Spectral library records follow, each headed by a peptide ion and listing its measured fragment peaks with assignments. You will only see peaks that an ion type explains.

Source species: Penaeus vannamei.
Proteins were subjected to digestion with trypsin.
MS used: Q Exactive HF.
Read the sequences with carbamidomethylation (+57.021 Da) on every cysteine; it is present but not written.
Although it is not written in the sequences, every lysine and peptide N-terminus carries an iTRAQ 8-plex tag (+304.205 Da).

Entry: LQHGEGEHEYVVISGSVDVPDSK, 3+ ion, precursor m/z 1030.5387
- 110.0716 <20> immonium H
- 418.2952 <16> b1
- 451.3159 <25> y1
- 538.3482 <31> y2
- 546.3563 <10> b2
- 596.8043 <24> b8^2
- 661.3244 <78> b9^2
- 742.8569 <100> b10^2
- 750.4299 <65> y4
- 792.3909 <71> b11^2
- 841.9251 <38> b12^2
- 849.5004 <16> y5
- 869.4688 <10> b5
- 898.4733 <7> b13^2
- 964.5232 <12> y6
- 1055.5433 <11> b7
- 1294.6783 <11> y10
Confidence: 0.99

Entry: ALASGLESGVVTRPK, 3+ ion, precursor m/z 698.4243
- 305.2097 <47> cleaved tag
- 348.2518 <12> a1
- 376.2474 <100> b1
- 451.3157 <62> y1
- 489.3316 <42> b2
- 548.3685 <43> y2
- 560.3668 <29> b3
- 574.3566 <27> y8^2
- 638.8824 <12> y9^2
- 704.4141 <22> b5
- 723.9257 <18> y11^2
- 767.4490 <31> y12^2
- 773.4507 <12> b13^2
- 802.9659 <32> y13^2
- 805.5196 <13> y4
- 817.4985 <19> b6
- 859.5085 <31> y14^2
- 904.5916 <24> y5
- 946.5571 <14> b7
- 1060.6782 <18> y7
- 1147.7157 <30> y8
- 1276.7479 <24> y9
Confidence: 0.99